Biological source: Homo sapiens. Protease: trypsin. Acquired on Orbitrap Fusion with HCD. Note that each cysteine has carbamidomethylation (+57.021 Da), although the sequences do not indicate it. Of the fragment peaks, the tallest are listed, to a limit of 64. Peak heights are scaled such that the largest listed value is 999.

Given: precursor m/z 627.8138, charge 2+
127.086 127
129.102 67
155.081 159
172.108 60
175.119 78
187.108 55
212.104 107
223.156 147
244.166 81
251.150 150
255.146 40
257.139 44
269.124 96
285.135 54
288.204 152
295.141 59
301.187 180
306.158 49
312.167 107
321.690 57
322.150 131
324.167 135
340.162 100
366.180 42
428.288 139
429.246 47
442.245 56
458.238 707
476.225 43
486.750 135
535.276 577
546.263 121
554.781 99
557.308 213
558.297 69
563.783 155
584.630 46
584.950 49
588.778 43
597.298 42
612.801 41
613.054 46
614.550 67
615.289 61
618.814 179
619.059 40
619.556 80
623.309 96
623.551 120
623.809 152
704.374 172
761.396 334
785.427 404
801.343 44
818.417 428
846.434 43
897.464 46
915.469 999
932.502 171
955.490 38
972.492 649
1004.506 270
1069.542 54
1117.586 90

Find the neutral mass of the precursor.
Taking the proton mass 1.00728 off the m/z and then multiplying by 2 gives 1253.613 Da.

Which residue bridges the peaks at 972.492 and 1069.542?
The spacing of 97.050 matches proline (P), whose residue mass is 97.053.

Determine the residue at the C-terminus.
It is lysine (K).

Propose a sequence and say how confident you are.
AGGPGPGGFGAQGPK - 99%

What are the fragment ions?
127.09 [internal GP-CO] | 129.10 [y1-H2O] | 155.08 [internal GP] | 212.10 [internal GGP] | 244.17 [y2] | 269.12 [internal GGPG] | 301.19 [y3] | 312.17 [a5] | 322.15 [b5-H2O] | 340.16 [b5] | 366.18 [internal PGPGG] | 429.25 [y4] | 458.24 [y10^2+] | 476.23 [b7-H2O] | 486.75 [y11^2+] | 535.28 [y12^2+] | 557.31 [y6] | 563.78 [y13^2+] | 618.81 [p-H2O^2+] | 704.37 [y7] | 761.40 [y8] | 818.42 [y9] | 915.47 [y10] | 972.49 [y11] | 1069.54 [y12]

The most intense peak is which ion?
The m/z 915.469 peak is y10, meaning the last 10 residues (PGGFGAQGPK), charge 1+.

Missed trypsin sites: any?
There are none.

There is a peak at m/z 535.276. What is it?
m/z 535.276, ion y12^2+, the last 12 residues (PGPGGFGAQGPK), charge 2+.